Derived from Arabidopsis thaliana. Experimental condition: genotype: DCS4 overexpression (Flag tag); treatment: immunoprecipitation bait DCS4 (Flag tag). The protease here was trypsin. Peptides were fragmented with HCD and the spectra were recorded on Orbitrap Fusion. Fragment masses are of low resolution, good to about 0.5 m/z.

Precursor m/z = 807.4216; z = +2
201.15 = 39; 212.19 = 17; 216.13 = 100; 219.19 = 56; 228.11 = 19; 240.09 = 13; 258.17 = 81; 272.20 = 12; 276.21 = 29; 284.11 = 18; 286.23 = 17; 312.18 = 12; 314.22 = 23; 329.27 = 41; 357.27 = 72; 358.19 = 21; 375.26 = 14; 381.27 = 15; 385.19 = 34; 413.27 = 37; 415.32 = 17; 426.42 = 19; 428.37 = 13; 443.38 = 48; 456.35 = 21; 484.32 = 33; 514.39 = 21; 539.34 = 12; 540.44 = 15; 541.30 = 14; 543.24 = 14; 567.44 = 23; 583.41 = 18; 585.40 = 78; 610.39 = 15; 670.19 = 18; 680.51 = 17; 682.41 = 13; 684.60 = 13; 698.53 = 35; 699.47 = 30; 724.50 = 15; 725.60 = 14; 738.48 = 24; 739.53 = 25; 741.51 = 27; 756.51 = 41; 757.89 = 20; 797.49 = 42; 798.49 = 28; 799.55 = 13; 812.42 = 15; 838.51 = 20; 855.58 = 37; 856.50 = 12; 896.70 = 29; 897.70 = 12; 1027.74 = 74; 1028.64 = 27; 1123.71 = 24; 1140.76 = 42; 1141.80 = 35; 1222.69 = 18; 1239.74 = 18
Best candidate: TNLNPSEVGDIVVGTV
Posterior probability: 99%
Elemental formula: C69H116N18O26
Mass error: -1.3 ppm
Explained intensity: 47%
Bond coverage: 11 of 15
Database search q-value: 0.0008
Protein match: 3-ketoacyl-CoA thiolase 2, peroxisomal (PED1, Q56WD9)
Position in protein: 90-105
Protein's organism: Arabidopsis thaliana
Neutral mass: 1612.829 Da
Peptide ends: one end was not made by the enzyme
Residues the ladder does not order: T1-N2, S6-E7, G9-D10, T15-V16
Peaks accounted for:
* 219.19 = y2
* 276.21 = y3
* 375.26 = y4
* 216.13 = b2
* 329.27 = b3
* 443.38 = b4
* 540.44 = b5
* 756.51 = b7
* 855.58 = b8
* 1027.74 = b10
* 1140.76 = b11
* 1239.74 = b12
* 456.35 = y5-H2O
* 684.60 = y7-H2O
* 741.51 = y8-H2O
* 312.18 = b3-NH3
* 426.42 = b4-NH3
* 610.39 = b6-NH3
* 738.48 = b7-H2O
* 739.53 = b7-NH3
* 838.51 = b8-NH3
* 1123.71 = b11-NH3
* 1222.69 = b12-NH3
* 415.32 = a4
* 856.50 = b8 isotope
* 1028.64 = b10 isotope
* 1141.80 = b11 isotope